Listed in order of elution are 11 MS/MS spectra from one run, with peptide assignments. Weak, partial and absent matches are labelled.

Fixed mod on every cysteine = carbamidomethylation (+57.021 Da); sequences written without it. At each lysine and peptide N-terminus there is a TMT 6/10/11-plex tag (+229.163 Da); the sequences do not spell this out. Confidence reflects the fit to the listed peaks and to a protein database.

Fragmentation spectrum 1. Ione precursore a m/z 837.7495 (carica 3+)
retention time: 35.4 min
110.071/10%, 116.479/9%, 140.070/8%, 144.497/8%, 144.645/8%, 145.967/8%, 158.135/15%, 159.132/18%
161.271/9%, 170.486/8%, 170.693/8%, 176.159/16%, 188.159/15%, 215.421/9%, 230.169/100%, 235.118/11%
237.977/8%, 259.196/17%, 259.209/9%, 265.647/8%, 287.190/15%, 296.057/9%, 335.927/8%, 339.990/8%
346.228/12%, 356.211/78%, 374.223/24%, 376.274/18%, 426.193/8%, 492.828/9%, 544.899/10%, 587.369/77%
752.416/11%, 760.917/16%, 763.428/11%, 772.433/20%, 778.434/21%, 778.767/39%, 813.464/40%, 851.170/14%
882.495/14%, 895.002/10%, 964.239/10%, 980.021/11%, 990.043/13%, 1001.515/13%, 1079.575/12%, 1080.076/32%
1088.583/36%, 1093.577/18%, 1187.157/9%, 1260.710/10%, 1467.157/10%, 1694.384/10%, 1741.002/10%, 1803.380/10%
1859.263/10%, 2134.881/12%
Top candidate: GSPHS[+79.9663]EGGKRS[+79.9663]PEPNK (0.55) or GS[+79.9663]PHSEGGKRS[+79.9663]PEPNK (0.30)
Positional isomers that this scan does not fully resolve.
Neutral mass: 2510.227 Da
Fragment assignments for the leading candidate:
110.071: imm H
230.169: cleaved tag
259.196: a1
287.190: b1
346.228: a2
356.211: b2-H2O
374.223: b2
376.274: y1
587.369: y3
813.464: y5

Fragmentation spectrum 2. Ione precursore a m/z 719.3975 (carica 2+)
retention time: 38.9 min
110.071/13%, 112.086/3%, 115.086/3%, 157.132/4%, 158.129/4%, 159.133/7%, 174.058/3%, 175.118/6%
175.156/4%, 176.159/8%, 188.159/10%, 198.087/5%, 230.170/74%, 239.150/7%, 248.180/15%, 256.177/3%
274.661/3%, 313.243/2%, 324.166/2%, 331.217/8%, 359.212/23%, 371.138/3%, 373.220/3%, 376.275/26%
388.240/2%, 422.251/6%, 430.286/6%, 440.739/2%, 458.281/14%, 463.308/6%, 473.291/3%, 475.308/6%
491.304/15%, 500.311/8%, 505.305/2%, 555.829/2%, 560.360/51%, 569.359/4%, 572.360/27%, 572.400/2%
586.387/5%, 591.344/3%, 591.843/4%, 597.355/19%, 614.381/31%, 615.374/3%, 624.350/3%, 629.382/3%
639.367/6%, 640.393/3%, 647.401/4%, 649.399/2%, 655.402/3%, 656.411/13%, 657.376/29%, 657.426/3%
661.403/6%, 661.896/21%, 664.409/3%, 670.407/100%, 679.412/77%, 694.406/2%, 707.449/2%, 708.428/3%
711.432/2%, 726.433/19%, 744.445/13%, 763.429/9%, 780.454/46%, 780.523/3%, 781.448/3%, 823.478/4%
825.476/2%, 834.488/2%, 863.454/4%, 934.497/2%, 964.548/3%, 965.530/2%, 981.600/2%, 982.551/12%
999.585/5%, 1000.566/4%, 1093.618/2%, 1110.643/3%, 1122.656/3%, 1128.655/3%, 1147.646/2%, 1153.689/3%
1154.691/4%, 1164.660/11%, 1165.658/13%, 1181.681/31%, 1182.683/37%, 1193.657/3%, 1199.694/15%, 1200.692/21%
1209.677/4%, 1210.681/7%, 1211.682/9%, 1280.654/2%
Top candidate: EVRPS[+79.9663]PSK (0.99)
Precursor error: +0.7 ppm
Bonds covered: 7 of 7
Neutral mass: 1436.780 Da
Order taken from the database: none
Fragment assignments:
112.086: imm R-NH3
230.170: cleaved tag
331.217: a1
359.212: b1
376.275: y1
430.286: a2
458.281: b2
463.308: y2
491.304: y7-H3PO4++
560.360: y3
586.387: a3
597.355: b3-NH3
614.381: b3
629.382: y4-H3PO4
670.407: p-H3PO4++
694.406: b4-NH3
711.432: b4
726.433: y5-H3PO4
780.454: b5-H3PO4
964.548: b7-H3PO4
981.600: y7-H3PO4

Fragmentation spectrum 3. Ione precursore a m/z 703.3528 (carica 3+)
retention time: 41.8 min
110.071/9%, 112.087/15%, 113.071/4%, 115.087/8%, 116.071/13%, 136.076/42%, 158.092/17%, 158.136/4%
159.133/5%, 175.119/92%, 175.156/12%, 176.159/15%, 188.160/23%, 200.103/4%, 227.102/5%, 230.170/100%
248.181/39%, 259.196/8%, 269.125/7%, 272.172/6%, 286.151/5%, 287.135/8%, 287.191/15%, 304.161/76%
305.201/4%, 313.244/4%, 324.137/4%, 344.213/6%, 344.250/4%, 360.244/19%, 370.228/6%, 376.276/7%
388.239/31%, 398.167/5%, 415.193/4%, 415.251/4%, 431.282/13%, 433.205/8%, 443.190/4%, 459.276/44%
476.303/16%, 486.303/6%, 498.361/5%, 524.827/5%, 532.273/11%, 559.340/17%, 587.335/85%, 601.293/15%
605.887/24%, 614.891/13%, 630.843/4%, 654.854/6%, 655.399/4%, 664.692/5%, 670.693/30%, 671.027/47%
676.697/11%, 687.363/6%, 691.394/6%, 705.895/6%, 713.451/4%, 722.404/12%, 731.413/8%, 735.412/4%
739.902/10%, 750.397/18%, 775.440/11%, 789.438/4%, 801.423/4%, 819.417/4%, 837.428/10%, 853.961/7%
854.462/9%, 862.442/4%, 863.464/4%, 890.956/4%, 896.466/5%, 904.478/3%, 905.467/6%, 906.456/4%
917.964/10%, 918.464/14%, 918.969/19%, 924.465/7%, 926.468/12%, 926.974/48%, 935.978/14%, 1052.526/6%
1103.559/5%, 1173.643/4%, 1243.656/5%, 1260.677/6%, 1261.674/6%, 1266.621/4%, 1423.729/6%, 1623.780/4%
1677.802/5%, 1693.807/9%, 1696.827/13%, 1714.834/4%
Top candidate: GTAQYSSQKS[+79.9663]VEER (0.99)
Precursor error: +0.6 ppm
Bonds covered: 12 of 13
Neutral mass: 2107.037 Da
Order taken from the database: K9-S10
Fragment assignments:
112.087: imm R-NH3
136.076: imm Y
158.092: y1-NH3
175.119: y1
200.103: AQ internal
230.170: cleaved tag
259.196: a1
286.151: y2-H2O
287.135: y2-NH3
287.191: b1
304.161: y2
360.244: a2
370.228: b2-H2O
388.239: b2
415.193: y3-H2O
431.282: a3
433.205: y3
459.276: b3
532.273: y4
559.340: a4
587.335: b4
601.293: y5-H3PO4
630.843: y9-H3PO4++
670.693: p-H3PO4+++
671.027: p-H3PO4+++ 13C
722.404: a5
739.902: b10-H3PO4++
750.397: b5
789.438: b11-H3PO4++
819.417: b6-H2O
837.428: b6
853.961: b12-H3PO4++
854.462: b12-H3PO4++ 13C
862.442: y13-H3PO4++
896.466: a7
906.456: b7-H2O
924.465: b7
1052.526: b8
1173.643: y8-H3PO4
1260.677: y9-H3PO4
1261.674: y9-H3PO4 13C
1423.729: y10-H3PO4

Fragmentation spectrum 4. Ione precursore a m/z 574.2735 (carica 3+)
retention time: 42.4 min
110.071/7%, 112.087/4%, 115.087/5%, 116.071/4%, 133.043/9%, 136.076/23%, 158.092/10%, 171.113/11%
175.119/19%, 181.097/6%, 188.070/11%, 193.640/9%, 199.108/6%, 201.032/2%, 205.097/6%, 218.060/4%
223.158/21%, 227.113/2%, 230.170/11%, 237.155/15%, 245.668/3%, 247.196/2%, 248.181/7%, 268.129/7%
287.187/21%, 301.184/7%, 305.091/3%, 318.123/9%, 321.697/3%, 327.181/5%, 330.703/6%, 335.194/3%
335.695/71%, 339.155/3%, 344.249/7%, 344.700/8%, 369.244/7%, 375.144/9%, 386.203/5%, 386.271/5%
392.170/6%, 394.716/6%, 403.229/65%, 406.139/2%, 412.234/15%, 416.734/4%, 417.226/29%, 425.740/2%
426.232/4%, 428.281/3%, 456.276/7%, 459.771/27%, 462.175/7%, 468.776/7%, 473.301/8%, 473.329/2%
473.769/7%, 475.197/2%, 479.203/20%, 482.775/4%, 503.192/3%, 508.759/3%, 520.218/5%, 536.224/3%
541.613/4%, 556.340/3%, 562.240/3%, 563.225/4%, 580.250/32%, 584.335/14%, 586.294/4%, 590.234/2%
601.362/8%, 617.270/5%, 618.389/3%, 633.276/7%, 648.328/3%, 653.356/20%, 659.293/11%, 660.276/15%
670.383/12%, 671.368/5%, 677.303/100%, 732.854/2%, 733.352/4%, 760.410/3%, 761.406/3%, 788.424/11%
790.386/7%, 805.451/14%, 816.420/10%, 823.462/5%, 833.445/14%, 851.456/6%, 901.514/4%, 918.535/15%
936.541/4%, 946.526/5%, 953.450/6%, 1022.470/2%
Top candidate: RSQS[+79.9663]YIPTSGCR (0.99)
Precursor error: +1.2 ppm
Bonds covered: 10 of 11
Neutral mass: 1719.799 Da
Order taken from the database: G10-C11
Fragment assignments:
112.087: imm R-NH3
133.043: imm C(cam)
136.076: imm Y
158.092: y1-NH3
171.113: PT-CO internal
175.119: y1
181.097: PT-H2O internal
193.640: b1++
199.108: PT internal
218.060: GC internal
230.170: cleaved tag
237.155: b2++
301.184: b3++
305.091: SGC internal
318.123: y2-NH3
335.695: b4-H3PO4++
339.155: y6++
375.144: y3-NH3
386.271: b1
392.170: y3
406.139: TSGC internal
417.226: b5-H3PO4++
456.276: b2-NH3
462.175: y4-NH3
473.301: b2
473.769: b6-H3PO4++
479.203: y4
503.192: PTSGC internal
541.613: p-H3PO4+++
562.240: y5-H2O
563.225: y5-NH3
580.250: y5
584.335: b3-NH3
601.362: b3
659.293: y6-H2O
660.276: y6-NH3
670.383: b4-H3PO4
677.303: y6
790.386: y7
833.445: b5-H3PO4
946.526: b6-H3PO4
953.450: y8
1022.470: y9-H3PO4

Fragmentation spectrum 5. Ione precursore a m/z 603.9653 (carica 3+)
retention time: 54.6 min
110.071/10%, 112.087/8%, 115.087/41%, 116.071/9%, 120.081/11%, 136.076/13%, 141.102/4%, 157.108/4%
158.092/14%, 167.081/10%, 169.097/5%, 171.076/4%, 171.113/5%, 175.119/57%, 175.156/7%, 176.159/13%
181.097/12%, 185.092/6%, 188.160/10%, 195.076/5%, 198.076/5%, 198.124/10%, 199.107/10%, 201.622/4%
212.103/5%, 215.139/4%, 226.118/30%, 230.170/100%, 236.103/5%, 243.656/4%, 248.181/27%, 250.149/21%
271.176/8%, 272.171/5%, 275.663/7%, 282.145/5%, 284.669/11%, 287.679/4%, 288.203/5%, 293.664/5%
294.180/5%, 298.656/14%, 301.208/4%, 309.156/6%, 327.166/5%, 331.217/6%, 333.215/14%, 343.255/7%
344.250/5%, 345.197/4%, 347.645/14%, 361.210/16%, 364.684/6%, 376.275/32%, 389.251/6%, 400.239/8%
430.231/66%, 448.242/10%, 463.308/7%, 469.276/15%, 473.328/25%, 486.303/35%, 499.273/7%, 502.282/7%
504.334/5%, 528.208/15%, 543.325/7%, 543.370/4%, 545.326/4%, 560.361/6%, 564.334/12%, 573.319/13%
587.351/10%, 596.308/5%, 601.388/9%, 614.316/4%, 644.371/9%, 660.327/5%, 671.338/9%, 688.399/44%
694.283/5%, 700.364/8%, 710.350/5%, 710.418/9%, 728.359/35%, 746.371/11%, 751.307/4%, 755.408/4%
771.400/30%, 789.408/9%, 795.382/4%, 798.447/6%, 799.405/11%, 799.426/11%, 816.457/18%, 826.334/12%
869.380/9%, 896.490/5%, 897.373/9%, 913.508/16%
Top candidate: MS[+79.9663]PSGGAPQTTPTLR (0.98)
Precursor error: +2.5 ppm
Bonds covered: 11 of 14
Neutral mass: 1808.874 Da
Order taken from the database: P3-G6
Fragment assignments:
112.087: imm R-NH3
157.108: y1-H2O
158.092: y1-NH3
175.119: y1
226.118: GAP internal
230.170: cleaved tag
243.656: y4++
271.176: y2-NH3
288.203: y2
294.180: y5++
309.156: PQT-H2O internal
327.166: PQT internal
333.215: a1
361.210: b1
389.251: y3
430.231: b2-H3PO4
469.276: y4-NH3
486.303: y4
528.208: b2
587.351: y5
614.316: b4-H3PO4
671.338: b5-H3PO4
688.399: y6
694.283: b4-H2O
728.359: b6-H3PO4
751.307: b5-H2O
798.447: y7-H2O
799.426: y7-NH3
816.457: y7
826.334: b6
869.380: a7
896.490: y8-NH3
897.373: b7
913.508: y8

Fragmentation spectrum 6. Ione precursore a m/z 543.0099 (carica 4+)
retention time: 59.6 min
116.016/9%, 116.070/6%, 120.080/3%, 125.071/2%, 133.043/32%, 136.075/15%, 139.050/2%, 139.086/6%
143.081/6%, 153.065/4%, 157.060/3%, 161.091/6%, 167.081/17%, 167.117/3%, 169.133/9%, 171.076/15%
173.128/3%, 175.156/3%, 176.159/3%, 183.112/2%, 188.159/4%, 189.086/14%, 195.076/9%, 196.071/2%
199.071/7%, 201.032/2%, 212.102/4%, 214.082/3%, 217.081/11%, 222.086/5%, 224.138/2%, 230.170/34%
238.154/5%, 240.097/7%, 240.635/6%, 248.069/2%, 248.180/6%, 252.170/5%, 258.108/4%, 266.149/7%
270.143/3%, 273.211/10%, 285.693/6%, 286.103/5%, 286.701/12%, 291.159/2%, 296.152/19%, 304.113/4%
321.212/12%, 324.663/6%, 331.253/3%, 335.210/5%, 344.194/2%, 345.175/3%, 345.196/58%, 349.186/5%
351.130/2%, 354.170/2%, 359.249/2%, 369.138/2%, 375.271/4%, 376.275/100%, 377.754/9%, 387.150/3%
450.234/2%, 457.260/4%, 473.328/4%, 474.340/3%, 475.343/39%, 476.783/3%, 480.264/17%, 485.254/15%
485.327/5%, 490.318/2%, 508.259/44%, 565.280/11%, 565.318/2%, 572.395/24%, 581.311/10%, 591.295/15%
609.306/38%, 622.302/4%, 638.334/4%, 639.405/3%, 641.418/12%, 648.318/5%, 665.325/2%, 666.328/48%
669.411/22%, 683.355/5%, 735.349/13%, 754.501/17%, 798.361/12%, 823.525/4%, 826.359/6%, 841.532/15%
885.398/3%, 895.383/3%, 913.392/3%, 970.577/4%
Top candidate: DYTGCSTSESLS[+79.9663]PVK (0.99)
Precursor error: -0.4 ppm
Bonds covered: 9 of 14
Neutral mass: 2168.010 Da
Order taken from the database: T7-S12
Fragment assignments:
133.043: imm C(cam)
136.075: imm Y
161.091: ST-CO internal
171.076: ST-H2O internal
189.086: ST internal
199.071: SE-H2O internal
217.081: SE internal
230.170: cleaved tag
248.069: CS internal
286.103: SES-H2O internal
286.701: y3++
304.113: SES internal
321.212: y4-H3PO4++
345.196: b1
359.249: y1-NH3
376.275: y1
377.754: y5-H3PO4++
475.343: y2
480.264: a2
508.259: b2
572.395: y3
581.311: a3
591.295: b3-H2O
609.306: b3
638.334: a4
641.418: y4-H3PO4
648.318: b4-H2O
666.328: b4
754.501: y5-H3PO4
798.361: a5
826.359: b5
841.532: y6-H3PO4
885.398: a6
895.383: b6-H2O
913.392: b6
970.577: y7-H3PO4

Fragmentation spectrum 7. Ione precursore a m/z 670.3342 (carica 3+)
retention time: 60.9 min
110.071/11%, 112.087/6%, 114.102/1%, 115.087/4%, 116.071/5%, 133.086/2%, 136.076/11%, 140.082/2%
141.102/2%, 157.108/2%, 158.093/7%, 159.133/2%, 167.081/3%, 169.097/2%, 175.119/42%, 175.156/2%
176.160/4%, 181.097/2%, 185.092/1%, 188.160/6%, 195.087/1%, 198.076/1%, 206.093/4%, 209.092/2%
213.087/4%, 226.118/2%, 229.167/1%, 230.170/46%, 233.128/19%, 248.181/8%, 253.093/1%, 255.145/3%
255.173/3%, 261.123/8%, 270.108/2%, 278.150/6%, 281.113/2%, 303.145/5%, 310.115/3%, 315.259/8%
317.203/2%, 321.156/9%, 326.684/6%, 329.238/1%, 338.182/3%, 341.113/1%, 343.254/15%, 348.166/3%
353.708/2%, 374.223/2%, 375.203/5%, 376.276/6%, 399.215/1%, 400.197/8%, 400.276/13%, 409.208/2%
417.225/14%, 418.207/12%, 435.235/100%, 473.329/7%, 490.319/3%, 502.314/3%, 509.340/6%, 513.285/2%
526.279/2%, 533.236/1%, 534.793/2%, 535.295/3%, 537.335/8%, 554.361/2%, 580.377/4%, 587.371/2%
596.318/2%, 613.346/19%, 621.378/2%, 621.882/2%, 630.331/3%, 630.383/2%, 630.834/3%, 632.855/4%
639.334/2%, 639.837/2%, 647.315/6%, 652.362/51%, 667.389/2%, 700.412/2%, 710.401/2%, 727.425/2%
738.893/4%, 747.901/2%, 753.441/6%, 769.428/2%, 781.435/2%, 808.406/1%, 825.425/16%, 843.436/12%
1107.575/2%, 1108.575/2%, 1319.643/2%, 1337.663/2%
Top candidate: LGHDPYRLT[+79.9663]PDPYR (0.99)
Precursor error: +1.8 ppm
Bonds covered: 9 of 13
Neutral mass: 2007.981 Da
Order taken from the database: P5-R7, L8-T9, P10-D11
Fragment assignments:
110.071: imm H
112.087: imm R-NH3
136.076: imm Y
157.108: y1-H2O
158.093: y1-NH3
175.119: y1
185.092: DP-CO internal
195.087: GH internal
213.087: DP internal
230.170: cleaved tag
233.128: PY-CO internal
253.093: HD internal
261.123: PY internal
310.115: GHD internal
315.259: a1
321.156: y2-NH3
326.684: b4++
338.182: y2
343.254: b1
400.276: b2
417.225: y3-H2O
418.207: y3-NH3
435.235: y3
509.340: a3
526.279: b7-NH3++
533.236: y4-NH3
534.793: b7++
535.295: b7++ 13C
537.335: b3
630.331: y10-H3PO4++
630.834: y10-H3PO4++ 13C
632.855: b9-H3PO4++
647.315: y5
652.362: b4
738.893: b11-H3PO4++
843.436: y7-H3PO4

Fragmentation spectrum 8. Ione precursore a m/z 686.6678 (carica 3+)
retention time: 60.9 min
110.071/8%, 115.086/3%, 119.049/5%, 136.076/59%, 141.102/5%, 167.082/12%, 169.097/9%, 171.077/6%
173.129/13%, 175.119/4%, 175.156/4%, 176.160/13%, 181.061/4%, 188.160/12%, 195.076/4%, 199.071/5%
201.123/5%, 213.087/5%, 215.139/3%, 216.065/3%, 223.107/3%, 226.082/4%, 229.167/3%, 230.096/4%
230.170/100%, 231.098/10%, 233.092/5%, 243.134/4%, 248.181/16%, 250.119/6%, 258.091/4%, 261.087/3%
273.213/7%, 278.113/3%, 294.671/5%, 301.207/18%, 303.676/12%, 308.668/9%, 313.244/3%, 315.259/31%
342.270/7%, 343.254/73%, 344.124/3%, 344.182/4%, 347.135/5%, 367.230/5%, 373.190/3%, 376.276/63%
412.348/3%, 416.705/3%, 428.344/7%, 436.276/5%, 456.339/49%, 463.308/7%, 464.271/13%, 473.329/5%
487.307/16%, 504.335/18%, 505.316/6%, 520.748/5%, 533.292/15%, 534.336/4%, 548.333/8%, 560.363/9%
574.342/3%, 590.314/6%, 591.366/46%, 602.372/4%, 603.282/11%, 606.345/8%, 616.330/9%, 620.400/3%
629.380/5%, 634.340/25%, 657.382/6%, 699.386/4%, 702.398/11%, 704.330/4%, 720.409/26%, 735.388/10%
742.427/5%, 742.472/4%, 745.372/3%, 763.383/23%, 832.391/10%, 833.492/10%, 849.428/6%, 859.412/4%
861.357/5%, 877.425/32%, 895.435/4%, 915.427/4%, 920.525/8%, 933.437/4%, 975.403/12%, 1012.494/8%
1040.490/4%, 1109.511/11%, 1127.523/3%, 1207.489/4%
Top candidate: AYS[+79.9663]TENYSLESQK (0.85) or AYST[+79.9663]ENYSLESQK (0.15)
Positional isomers that this scan does not fully resolve.
Precursor error: +2.7 ppm
Bonds covered: 10 of 12
Neutral mass: 2056.982 Da
Order taken from the database: S3-E5
Fragment assignments for the leading candidate:
136.076: imm Y
173.129: SL-CO internal
201.123: SL internal
213.087: TE-H2O internal
215.139: LE-CO internal
230.170: cleaved tag
231.098: TE internal
243.134: LE internal
250.119: NY-CO internal
273.213: a1
278.113: NY internal
301.207: b1
376.276: y1
436.276: a2
464.271: b2
487.307: y2-NH3
504.335: y2
533.292: b3-H3PO4
574.342: y3-NH3
590.314: y8-H2O++
591.366: y3
634.340: b4-H3PO4
702.398: y4-H2O
720.409: y4
763.383: b5-H3PO4
833.492: y5
861.357: b5
877.425: b6-H3PO4
920.525: y6
975.403: b6
1040.490: b7-H3PO4
1127.523: b8-H3PO4
1207.489: b8-H2O

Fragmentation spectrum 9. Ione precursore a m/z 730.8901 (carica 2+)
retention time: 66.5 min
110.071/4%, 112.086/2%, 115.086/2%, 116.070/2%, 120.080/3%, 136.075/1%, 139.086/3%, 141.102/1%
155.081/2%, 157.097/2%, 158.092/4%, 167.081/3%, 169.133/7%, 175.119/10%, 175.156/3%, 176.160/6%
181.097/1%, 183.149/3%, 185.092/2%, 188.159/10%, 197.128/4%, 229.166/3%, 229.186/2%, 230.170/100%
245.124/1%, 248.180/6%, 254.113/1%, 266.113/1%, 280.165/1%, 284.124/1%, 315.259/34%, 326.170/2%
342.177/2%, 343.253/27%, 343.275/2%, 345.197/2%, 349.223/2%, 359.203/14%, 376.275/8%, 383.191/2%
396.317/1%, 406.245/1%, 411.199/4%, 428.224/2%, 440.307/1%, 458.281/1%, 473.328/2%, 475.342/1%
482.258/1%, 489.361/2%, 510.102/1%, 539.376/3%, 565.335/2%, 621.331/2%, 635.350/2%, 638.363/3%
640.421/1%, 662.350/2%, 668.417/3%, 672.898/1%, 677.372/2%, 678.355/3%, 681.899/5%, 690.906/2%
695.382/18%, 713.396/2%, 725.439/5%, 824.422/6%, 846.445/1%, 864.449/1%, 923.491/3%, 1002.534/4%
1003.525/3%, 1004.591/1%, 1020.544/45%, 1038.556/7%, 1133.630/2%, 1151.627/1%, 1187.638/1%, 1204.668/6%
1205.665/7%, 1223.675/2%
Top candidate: IPVEGPLS[+79.9663]PSR (0.99)
Precursor error: +1.2 ppm
Bonds covered: 7 of 10
Neutral mass: 1459.766 Da
Order taken from the database: P6-S8, P9-S10
Fragment assignments:
112.086: imm R-NH3
155.081: GP internal
157.097: PS-CO internal
158.092: y1-NH3
167.081: PS-H2O internal
169.133: PV-CO internal
175.119: y1
185.092: PS internal
197.128: PV internal
230.170: cleaved tag
245.124: y2-NH3
266.113: EGP-H2O internal
284.124: EGP internal
315.259: a1
326.170: PVE internal
342.177: y3-NH3
343.253: b1
359.203: y3
383.191: PVEG internal
428.224: y4-H3PO4
440.307: b2
539.376: b3
638.363: y6-H3PO4
640.421: a4
668.417: b4
681.899: p-H3PO4++
695.382: y7-H3PO4
725.439: b5
824.422: y8-H3PO4
923.491: y9-H3PO4
1004.591: b8-H3PO4
1020.544: y10-H3PO4

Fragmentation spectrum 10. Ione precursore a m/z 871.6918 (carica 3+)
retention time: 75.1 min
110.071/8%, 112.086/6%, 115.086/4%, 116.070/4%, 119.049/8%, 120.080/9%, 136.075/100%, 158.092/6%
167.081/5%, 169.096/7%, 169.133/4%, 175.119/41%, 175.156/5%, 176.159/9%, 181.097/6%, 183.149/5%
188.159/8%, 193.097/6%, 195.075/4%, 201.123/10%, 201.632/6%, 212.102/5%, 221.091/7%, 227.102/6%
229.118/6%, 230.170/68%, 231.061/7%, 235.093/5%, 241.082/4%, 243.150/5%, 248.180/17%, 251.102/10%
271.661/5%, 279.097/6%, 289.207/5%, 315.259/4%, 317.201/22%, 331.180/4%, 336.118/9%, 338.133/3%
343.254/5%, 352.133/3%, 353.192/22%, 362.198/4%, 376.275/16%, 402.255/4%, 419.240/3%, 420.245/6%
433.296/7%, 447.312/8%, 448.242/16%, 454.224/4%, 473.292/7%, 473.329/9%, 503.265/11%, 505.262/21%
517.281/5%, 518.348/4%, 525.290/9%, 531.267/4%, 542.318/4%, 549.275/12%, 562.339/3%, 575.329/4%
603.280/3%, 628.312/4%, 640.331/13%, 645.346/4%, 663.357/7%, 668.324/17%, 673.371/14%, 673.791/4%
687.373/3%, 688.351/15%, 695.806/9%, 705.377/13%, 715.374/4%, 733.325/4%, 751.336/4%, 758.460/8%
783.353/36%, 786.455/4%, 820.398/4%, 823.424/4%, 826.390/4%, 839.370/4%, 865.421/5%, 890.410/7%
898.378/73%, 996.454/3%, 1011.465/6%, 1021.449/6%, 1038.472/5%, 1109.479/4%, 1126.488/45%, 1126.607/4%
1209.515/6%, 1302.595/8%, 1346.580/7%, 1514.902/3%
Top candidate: SMGYDDLDYGMMSDYGT[+79.9663]ARR (0.99)
Precursor error: -1.9 ppm
Bonds covered: 11 of 19
Neutral mass: 2612.054 Da
Order taken from the database: Y9-G10, M11-T17, A18-R19
Fragment assignments:
112.086: imm R-NH3
136.075: imm Y
158.092: y1-NH3
175.119: y1
193.097: GY-CO internal
201.123: DL-CO internal
201.632: y3++
221.091: GY internal
229.118: DL internal
230.170: cleaved tag
231.061: DD internal
243.150: y4-H3PO4++
251.102: YD-CO internal
271.661: y5-H3PO4++
279.097: YD internal
289.207: a1
317.201: b1
336.118: GYD internal
352.133: MGY internal
353.192: y6-H3PO4++
402.255: y3
420.245: a2
448.242: b2
454.224: y8-H3PO4++
505.262: b3
542.318: y5-H3PO4
640.331: a4
668.324: b4
705.377: y6-H3PO4
783.353: b5
820.398: y7-H3PO4
898.378: b6
1011.465: b7
1038.472: y9-H3PO4
1126.488: b8
1346.580: b10

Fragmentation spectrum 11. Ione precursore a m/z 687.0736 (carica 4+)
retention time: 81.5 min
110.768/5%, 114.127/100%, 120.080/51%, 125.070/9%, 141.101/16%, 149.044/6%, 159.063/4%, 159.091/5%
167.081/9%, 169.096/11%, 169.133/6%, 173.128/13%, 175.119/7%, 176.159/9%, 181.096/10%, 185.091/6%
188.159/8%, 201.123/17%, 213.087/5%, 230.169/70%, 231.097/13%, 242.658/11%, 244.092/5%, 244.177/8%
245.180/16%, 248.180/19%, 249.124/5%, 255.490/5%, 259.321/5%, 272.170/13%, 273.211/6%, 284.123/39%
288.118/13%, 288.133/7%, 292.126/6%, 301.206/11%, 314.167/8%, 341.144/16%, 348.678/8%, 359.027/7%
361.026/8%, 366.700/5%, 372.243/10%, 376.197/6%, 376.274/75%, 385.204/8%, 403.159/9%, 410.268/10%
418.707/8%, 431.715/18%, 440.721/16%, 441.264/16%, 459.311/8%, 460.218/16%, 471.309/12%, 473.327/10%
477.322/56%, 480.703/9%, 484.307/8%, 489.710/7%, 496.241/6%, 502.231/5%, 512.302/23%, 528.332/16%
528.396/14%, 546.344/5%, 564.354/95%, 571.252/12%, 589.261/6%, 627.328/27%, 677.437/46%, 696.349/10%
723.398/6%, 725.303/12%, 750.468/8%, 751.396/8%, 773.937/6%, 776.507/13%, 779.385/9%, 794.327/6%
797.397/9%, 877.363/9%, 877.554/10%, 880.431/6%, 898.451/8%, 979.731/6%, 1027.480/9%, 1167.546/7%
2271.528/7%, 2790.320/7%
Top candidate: AAS[+79.9663]ADS[+79.9663]TTEGTPADGFTVLSTK (0.45) or AAS[+79.9663]ADSTTEGT[+79.9663]PADGFTVLSTK (0.25) or AAS[+79.9663]ADST[+79.9663]TEGTPADGFTVLSTK (0.15) or AAS[+79.9663]ADSTT[+79.9663]EGTPADGFTVLSTK (0.15)
Positional isomers that this scan does not fully resolve.
Neutral mass: 2744.265 Da
Fragment assignments for the leading candidate:
120.080: imm F
230.169: cleaved tag
244.092: ADG internal
273.211: a1
284.123: PAD internal
288.118: TEG internal
301.206: b1
341.144: PADG internal
372.243: b2
376.274: y1
441.264: b3-H3PO4
459.311: y2-H2O
477.322: y2
512.302: b4-H3PO4
546.344: y3-H2O
564.354: y3
589.261: PADGFT internal
627.328: b5-H3PO4
677.437: y4
725.303: b5
776.507: y5
794.327: b6-H3PO4
877.554: y6

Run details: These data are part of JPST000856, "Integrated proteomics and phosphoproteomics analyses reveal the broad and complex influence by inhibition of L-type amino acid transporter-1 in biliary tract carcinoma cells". Species sampled: Homo sapiens. Recorded for this sample: strain: KKU-213; material: biliary tract cancer cells; extract: IMAC phosphopeptide enrichment. The protein sample was treated with trypsin for digestion. Instrument for these spectra: Q Exactive.